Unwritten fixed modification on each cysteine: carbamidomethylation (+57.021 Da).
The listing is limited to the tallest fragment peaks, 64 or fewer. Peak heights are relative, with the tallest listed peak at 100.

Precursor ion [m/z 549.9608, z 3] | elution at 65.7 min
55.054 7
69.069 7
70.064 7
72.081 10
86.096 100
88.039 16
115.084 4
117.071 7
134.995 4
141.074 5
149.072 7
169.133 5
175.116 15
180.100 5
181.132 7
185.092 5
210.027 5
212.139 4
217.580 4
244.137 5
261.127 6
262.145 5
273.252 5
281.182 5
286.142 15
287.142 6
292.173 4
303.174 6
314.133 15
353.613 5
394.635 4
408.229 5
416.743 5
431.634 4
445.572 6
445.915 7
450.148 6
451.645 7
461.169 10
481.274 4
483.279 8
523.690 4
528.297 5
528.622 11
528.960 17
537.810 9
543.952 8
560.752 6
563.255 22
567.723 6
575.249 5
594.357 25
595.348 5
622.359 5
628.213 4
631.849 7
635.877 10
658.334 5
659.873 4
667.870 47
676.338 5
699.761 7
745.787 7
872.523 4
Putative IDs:
  [Formyl]-GDIM[Oxidation]LLEIHRPGPR - doubtful
Fragment assignments: imm L/I 86.10, y11++ 667.87, y10++ 594.36, precursor-CH4SO+++ isotope 528.96, imm D 88.04, y1 175.12, a3 286.14, b3 314.13, precursor-CH4SO+++ 528.62, b4 461.17, y9++ 537.81, precursor-H2O+++ 543.95, y12+++ 483.28, imm P 70.06, internal-IM[Oxidation] 261.13, y7++ 416.74, y7-NH3++ 408.23, y8++ 481.27

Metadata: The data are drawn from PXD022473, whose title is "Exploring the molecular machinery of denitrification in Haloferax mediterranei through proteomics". Derived from Haloferax mediterranei ATCC 33500. The sample: strain: R-4 (ATCC 33500); material: membrane fraction (detergent micelles); genotype: wild type; treatment: anaerobic with 50 mM nitrate (denitrifying); time: 6 days anaerobic incubation; medium: 20% salt water with 0.5% yeast extract; extract: Triton X-100 solubilised membrane proteins; method: reversed-phase peptide LC, positive ESI QTOF, Auto MS/MS. The protein sample was treated with trypsin for digestion. Spectra were acquired by CID fragmentation.